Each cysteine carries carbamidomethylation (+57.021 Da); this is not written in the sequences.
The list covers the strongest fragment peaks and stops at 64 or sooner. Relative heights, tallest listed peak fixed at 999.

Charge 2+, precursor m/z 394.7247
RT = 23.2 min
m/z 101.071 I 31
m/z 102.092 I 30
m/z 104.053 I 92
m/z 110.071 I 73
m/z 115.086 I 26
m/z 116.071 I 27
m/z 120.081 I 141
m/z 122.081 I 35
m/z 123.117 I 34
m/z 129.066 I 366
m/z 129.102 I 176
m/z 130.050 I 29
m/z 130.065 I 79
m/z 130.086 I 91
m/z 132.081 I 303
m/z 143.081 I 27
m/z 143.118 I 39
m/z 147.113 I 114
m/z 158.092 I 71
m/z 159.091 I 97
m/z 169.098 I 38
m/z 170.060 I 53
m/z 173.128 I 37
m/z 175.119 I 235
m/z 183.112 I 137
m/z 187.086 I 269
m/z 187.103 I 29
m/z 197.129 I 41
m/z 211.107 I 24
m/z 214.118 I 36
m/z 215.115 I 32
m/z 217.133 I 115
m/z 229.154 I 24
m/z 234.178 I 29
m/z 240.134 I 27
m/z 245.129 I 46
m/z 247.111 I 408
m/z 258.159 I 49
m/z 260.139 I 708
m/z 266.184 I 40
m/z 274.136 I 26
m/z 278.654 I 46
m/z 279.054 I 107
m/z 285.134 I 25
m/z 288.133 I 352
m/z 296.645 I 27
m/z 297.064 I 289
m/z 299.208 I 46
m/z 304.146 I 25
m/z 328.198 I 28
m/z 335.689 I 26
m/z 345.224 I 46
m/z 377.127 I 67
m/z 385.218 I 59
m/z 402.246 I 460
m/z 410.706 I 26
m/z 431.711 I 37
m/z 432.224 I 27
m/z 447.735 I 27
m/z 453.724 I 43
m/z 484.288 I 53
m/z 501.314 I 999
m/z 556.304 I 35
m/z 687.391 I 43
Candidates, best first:
1. TWVGGLR (prob. 99%)
PTMs: none; Formula: C36H57N11O9; Monoisotopic mass: 787.4341 Da; Share of listed intensity explained: 45%; Protein: Titin homolog (LOC106586767, A0A1S3PQA1); Position in protein: 792-798; Organism: Salmo salar; Neutral mass: 787.435 Da
Annotated peaks: {"158.092": "y1-NH3", "159.091": "W immonium", "175.119": "y1", "214.118": "int. VGG", "260.139": "a2", "288.133": "b2", "328.198": "y3-NH3", "335.689": "y6-NH3²⁺", "345.224": "y3", "385.218": "y4-NH3", "402.246": "y4", "484.288": "y5-NH3", "501.314": "y5", "687.391": "y6"}

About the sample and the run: The biological source of the sample is Salmo salar. Sample details: material: blood serum. Proteins were digested with trypsin. Mass spectrometer Q Exactive, fragmentation HCD.